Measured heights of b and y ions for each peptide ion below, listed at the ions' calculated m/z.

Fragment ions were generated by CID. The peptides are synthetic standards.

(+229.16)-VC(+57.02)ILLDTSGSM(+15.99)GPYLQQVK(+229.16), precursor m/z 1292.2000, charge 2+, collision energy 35
```text
  {376.2757, 11} [y1]
  {475.3441, 5} [y2]
  {489.2693, 14} [b2]
  {602.3533, 23} [b3]
  {603.4027, 18} [y3]
  {715.4374, 41} [b4]
  {731.4613, 18} [y4]
  {828.5215, 34} [b5]
  {844.5453, 14} [y5]
  {943.5484, 100} [b6]
  {1007.6087, 4} [y6]
  {1044.5961, 18} [b7]
  {1104.6615, 23} [y7]
  {1131.6282, 14} [b8]
  {1161.6830, 43} [y8]
  {1188.6495, 9} [b9]
  {1275.6816, 5} [b10]
  {1308.7184, 5} [y9]
  {1395.7504, 7} [y10]
  {1422.7170, 9} [b11]
  {1452.7719, 14} [y11]
  {1479.7385, 9} [b12]
  {1539.8038, 25} [y12]
  {1576.7913, 36} [b13]
  {1640.8516, 36} [y13]
  {1739.8546, 5} [b14]
  {1755.8784, 14} [y14]
  {1852.9386, 7} [b15]
  {1868.9625, 7} [y15]
  {1980.9972, 5} [b16]
  {1982.0466, 11} [y16]
```

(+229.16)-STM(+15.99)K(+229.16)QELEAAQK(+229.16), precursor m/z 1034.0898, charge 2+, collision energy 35
```text
  {317.2022, 4} [b1]
  {376.2757, 39} [y1]
  {418.2499, 4} [b2]
  {504.3343, 43} [y2]
  {565.2853, 6} [b3]
  {575.3714, 31} [y3]
  {590.3258, 4} [b6 2+]
  {646.4086, 100} [y4]
  {711.3892, 9} [b8 2+]
  {746.9077, 7} [b9 2+]
  {751.9507, 15} [y9 2+]
  {775.4511, 31} [y5]
  {782.4263, 13} [b10 2+]
  {825.4684, 7} [y10 2+]
  {846.4556, 9} [b11 2+]
  {875.9923, 26} [y11 2+]
  {888.5352, 87} [y6]
  {922.5432, 20} [b4]
  {1017.5778, 52} [y7]
  {1050.6018, 9} [b5]
  {1145.6364, 13} [y8]
  {1179.6444, 26} [b6]
  {1292.7284, 17} [b7]
  {1421.7710, 54} [b8]
  {1492.8081, 19} [b9]
  {1502.8943, 13} [y9]
  {1563.8452, 24} [b10]
  {1691.9038, 26} [b11]
  {1750.9773, 2} [y11]
```

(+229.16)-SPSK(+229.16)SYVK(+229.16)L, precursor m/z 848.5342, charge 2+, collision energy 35
```text
  {317.2022, 9} [b1]
  {473.2921, 1} [b5 2+]
  {489.3598, 15} [y2]
  {501.2870, 2} [b3]
  {554.8238, 4} [b6 2+]
  {588.4282, 8} [y3]
  {598.3943, 3} [y6 2+]
  {604.3580, 4} [b7 2+]
  {690.4368, 100} [y8 2+]
  {751.4915, 8} [y4]
  {782.9869, 84} [b8 2+]
  {838.5236, 10} [y5]
  {858.5449, 4} [b4]
  {945.5770, 4} [b5]
  {1108.6403, 8} [b6]
  {1195.7815, 2} [y6]
  {1207.7087, 17} [b7]
  {1282.8135, 2} [y7]
  {1379.8662, 28} [y8]
```

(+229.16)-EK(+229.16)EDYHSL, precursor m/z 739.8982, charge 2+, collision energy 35
```text
  {356.1928, 4} [y3]
  {359.2128, 4} [b1]
  {480.7737, 70} [b4 2+]
  {519.2562, 13} [y4]
  {562.3054, 15} [b5 2+]
  {630.8349, 100} [b6 2+]
  {634.2831, 4} [y5]
  {674.3509, 51} [b7 2+]
  {716.4707, 6} [b2]
  {763.3257, 1} [y6]
  {845.5133, 8} [b3]
  {960.5402, 57} [b4]
  {1120.5836, 4} [y7]
  {1123.6035, 13} [b5]
```

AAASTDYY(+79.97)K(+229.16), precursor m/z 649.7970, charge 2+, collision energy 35
```text
  {214.1186, 4} [b3]
  {301.1506, 7} [b4]
  {376.2757, 44} [y1]
  {402.1983, 7} [b5]
  {449.2015, 14} [y4 2+]
  {499.7253, 25} [y5 2+]
  {517.2253, 22} [b6]
  {543.2413, 61} [y6 2+]
  {578.7599, 44} [y7 2+]
  {614.2784, 23} [y8 2+]
  {619.3054, 100} [y2]
  {680.2886, 12} [b7]
  {782.3687, 68} [y3]
  {897.3957, 76} [y4]
  {923.3182, 12} [b8]
  {998.4434, 33} [y5]
  {1085.4753, 10} [y6]
  {1156.5125, 1} [y7]
```

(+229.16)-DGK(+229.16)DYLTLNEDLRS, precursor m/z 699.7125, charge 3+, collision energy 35
```text
  {345.1971, 3} [b1]
  {375.2350, 23} [y3]
  {402.2186, 1} [b2]
  {437.7554, 23} [b4 2+]
  {490.2620, 1} [y4]
  {519.2870, 3} [b5 2+]
  {575.8290, 4} [b6 2+]
  {626.3529, 3} [b7 2+]
  {682.8950, 2} [b8 2+]
  {733.3475, 1} [y6]
  {739.9164, 3} [b9 2+]
  {804.4377, 3} [b10 2+]
  {846.4316, 1} [y7]
  {861.9512, 100} [b11 2+]
  {874.5035, 2} [b4]
  {876.9701, 7} [y13 2+]
  {918.4932, 1} [b12 2+]
  {947.4792, 2} [y8]
  {1223.6266, 5} [y10]
```

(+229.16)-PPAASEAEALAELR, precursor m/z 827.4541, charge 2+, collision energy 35
```text
  {288.2030, 37} [y2]
  {327.2230, 4} [b1]
  {417.2456, 3} [y3]
  {424.2757, 1} [b2]
  {488.2827, 8} [y4]
  {495.3128, 21} [b3]
  {566.3500, 32} [b4]
  {601.3668, 7} [y5]
  {653.3820, 16} [b5]
  {664.3463, 2} [y13 2+]
  {672.4039, 68} [y6]
  {782.4246, 55} [b6]
  {801.4465, 8} [y7]
  {853.4617, 19} [b7]
  {872.4836, 45} [y8]
  {982.5043, 67} [b8]
  {1001.5262, 11} [y9]
  {1053.5414, 46} [b9]
  {1088.5582, 34} [y10]
  {1159.5953, 28} [y11]
  {1166.6255, 39} [b10]
  {1230.6324, 12} [y12]
  {1237.6626, 30} [b11]
  {1327.6852, 100} [y13]
  {1366.7052, 75} [b12]
  {1479.7892, 19} [b13]
```

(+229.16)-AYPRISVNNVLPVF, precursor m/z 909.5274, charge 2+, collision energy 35
```text
  {362.2074, 6} [y3]
  {464.2707, 2} [b2]
  {475.2915, 3} [y4]
  {565.8296, 2} [b8 2+]
  {622.8511, 21} [b9 2+]
  {672.3853, 40} [b10 2+]
  {717.4245, 1} [b4]
  {728.9273, 100} [b11 2+]
  {777.4537, 11} [b12 2+]
  {826.9879, 41} [b13 2+]
  {830.5086, 1} [b5]
  {901.5142, 2} [y8]
  {988.5462, 1} [y9]
  {1016.6090, 1} [b7]
  {1130.6520, 2} [b8]
  {1244.6949, 2} [b9]
  {1343.7633, 8} [b10]
  {1354.7842, 3} [y12]
  {1456.8474, 40} [b11]
  {1517.8475, 2} [y13]
```

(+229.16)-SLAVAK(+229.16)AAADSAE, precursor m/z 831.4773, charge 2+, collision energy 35
```text
  {317.2022, 5} [b1]
  {430.2863, 7} [b2]
  {501.3234, 14} [b3]
  {514.8470, 16} [b6 2+]
  {550.3656, 15} [b7 2+]
  {585.8842, 27} [b8 2+]
  {600.3918, 11} [b4]
  {621.4027, 15} [b9 2+]
  {671.4290, 7} [b5]
  {678.9162, 100} [b10 2+]
  {722.4322, 34} [b11 2+]
  {757.9507, 23} [b12 2+]
  {991.5258, 7} [y8]
  {1028.6869, 4} [b6]
  {1062.5629, 12} [y9]
  {1099.7240, 3} [b7]
  {1161.6312, 7} [y10]
  {1170.7611, 2} [b8]
  {1232.6685, 6} [y11]
  {1241.7982, 1} [b9]
  {1345.7524, 3} [y12]
```

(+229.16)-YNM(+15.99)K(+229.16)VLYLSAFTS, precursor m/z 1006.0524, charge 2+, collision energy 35
```text
  {393.2336, 2} [b1]
  {507.2765, 2} [b2]
  {612.3647, 17} [b6 2+]
  {625.3192, 2} [y6]
  {654.3119, 2} [b3]
  {693.8964, 39} [b7 2+]
  {750.4385, 52} [b8 2+]
  {752.9178, 6} [y11 2+]
  {788.3825, 38} [y7]
  {793.9545, 59} [b9 2+]
  {809.9392, 2} [y12 2+]
  {829.4730, 75} [b10 2+]
  {901.4666, 4} [y8]
  {903.0072, 100} [b11 2+]
  {953.5311, 89} [b12 2+]
  {1011.5698, 1} [b4]
  {1110.6382, 7} [b5]
  {1223.7223, 7} [b6]
  {1357.7928, 2} [y10]
  {1386.7855, 5} [b7]
  {1499.8696, 3} [b8]
  {1586.9016, 2} [b9]
  {1657.9387, 1} [b10]
```

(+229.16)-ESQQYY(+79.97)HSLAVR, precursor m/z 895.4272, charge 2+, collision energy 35
```text
  {274.1874, 9} [y2]
  {345.2245, 31} [y3]
  {359.2128, 69} [b1]
  {446.2448, 26} [b2]
  {458.3085, 22} [y4]
  {463.2182, 9} [y7 2+]
  {544.7499, 6} [y8 2+]
  {545.3406, 43} [y5]
  {574.3034, 60} [b3]
  {608.7792, 3} [y9 2+]
  {623.2606, 17} [b7 2+]
  {666.7766, 22} [b8 2+]
  {672.8085, 3} [y10 2+]
  {682.3995, 50} [y6]
  {702.3620, 71} [b4]
  {716.3245, 22} [y11 2+]
  {723.3186, 19} [b9 2+]
  {758.8372, 84} [b10 2+]
  {808.3714, 45} [b11 2+]
  {865.4253, 100} [b5]
  {925.4291, 36} [y7]
  {1088.4924, 55} [y8]
  {1108.4550, 36} [b6]
  {1216.5510, 6} [y9]
  {1245.5139, 26} [b7]
  {1332.5459, 6} [b8]
  {1344.6096, 1} [y10]
  {1431.6416, 58} [y11]
  {1445.6300, 17} [b9]
  {1516.6671, 21} [b10]
  {1615.7355, 52} [b11]
```

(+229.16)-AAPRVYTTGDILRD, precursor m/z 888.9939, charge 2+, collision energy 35
```text
  {290.1459, 4} [y2]
  {301.2073, 21} [b1]
  {372.2444, 54} [b2]
  {516.3140, 8} [y4]
  {654.8489, 100} [y11 2+]
  {703.3754, 25} [y12 2+]
  {738.8939, 25} [y13 2+]
  {744.4246, 12} [b12 2+]
  {789.4101, 4} [y7]
  {1152.5895, 8} [y10]
  {1405.7434, 12} [y12]
  {1476.7805, 4} [y13]
  {1487.8419, 8} [b12]
```

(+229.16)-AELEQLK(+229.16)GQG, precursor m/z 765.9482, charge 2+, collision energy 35
```text
  {301.2073, 1} [b1]
  {543.3340, 32} [b3]
  {615.8482, 1} [y9 2+]
  {618.3773, 29} [y4]
  {635.8922, 100} [b7 2+]
  {664.4030, 33} [b8 2+]
  {672.3766, 32} [b4]
  {728.4322, 98} [b9 2+]
  {731.4613, 19} [y5]
  {800.4351, 25} [b5]
  {859.5199, 22} [y6]
  {913.5192, 23} [b6]
  {988.5625, 29} [y7]
  {1230.6891, 2} [y9]
  {1270.7771, 1} [b7]
```